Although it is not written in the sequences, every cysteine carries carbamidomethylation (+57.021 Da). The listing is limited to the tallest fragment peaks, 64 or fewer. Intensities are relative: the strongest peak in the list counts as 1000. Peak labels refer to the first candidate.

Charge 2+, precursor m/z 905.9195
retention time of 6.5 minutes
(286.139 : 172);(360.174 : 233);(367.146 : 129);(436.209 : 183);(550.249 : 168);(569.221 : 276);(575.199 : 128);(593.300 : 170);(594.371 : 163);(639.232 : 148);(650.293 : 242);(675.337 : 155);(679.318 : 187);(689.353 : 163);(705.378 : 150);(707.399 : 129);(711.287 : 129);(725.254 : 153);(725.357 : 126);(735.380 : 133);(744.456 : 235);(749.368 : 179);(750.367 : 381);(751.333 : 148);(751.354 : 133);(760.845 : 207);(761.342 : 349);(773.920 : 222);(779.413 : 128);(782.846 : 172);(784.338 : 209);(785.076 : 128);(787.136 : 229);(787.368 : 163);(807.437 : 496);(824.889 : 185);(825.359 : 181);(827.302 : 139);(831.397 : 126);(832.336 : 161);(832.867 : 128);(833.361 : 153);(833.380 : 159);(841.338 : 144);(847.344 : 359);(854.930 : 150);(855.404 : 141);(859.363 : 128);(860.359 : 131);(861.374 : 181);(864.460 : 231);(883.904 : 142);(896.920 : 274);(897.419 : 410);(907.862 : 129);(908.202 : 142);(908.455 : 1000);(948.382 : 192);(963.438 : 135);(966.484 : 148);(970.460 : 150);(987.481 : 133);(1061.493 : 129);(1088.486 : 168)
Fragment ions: 679.318 (y6), 750.367 (y7), 550.249 (b4), 847.344 (b6), 948.382 (b7), 1061.493 (b8), 832.867 (b14²⁺), 360.174 (y3-NH3), 751.333 (y13-H2O²⁺), 896.920 (precursor-H2O²⁺), 897.419 (precursor-NH3²⁺), 833.361 (b14²⁺ isotope)
Ranked matches:
1. YKEECHTIASQSETK [90%]
Theoretical neutral mass: 1809.8203 Da | Mass error: +2.3 ppm | Measured neutral mass: 1809.824 Da | Order taken from the database: Y1-E4, C5-H6, S10-T14

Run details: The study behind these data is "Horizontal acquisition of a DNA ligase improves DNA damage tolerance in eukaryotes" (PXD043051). The sample was obtained from Adineta vaga. Sample details: material: whole animal soluble protein extract. The protease here was trypsin. The mass spectrometer used for acquisition was timsTOF Pro.